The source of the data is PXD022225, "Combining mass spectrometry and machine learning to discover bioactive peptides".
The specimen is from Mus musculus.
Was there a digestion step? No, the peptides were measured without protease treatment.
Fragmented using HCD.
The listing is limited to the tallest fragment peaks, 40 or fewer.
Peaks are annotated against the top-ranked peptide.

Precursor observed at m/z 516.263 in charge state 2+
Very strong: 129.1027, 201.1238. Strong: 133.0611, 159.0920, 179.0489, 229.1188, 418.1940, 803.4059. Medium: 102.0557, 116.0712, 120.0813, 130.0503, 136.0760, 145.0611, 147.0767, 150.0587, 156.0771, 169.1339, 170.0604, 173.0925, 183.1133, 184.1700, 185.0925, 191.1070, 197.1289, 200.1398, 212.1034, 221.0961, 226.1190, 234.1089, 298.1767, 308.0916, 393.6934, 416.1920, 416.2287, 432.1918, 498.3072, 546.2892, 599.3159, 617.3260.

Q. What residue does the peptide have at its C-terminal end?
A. Asparagine, i.e. N.

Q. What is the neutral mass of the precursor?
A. In daltons, 1030.511, from (m/z − 1.00728) × 2.

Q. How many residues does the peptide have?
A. Peptide length = 9 residues.

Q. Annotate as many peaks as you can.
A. 133.06 [y1], 234.11 [y2], 418.19 [y4], 546.29 [y5], 617.33 [y6], 803.41 [y7], 229.12 [b2], 599.32 [y6-18], 393.69 [y7-17^2+], 201.12 [a2], 185.09 [int PS], 200.14 [int AK], 102.06 [imm E], 159.09 [imm W]

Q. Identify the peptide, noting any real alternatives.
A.
  VEWAKPSTN, probability 99%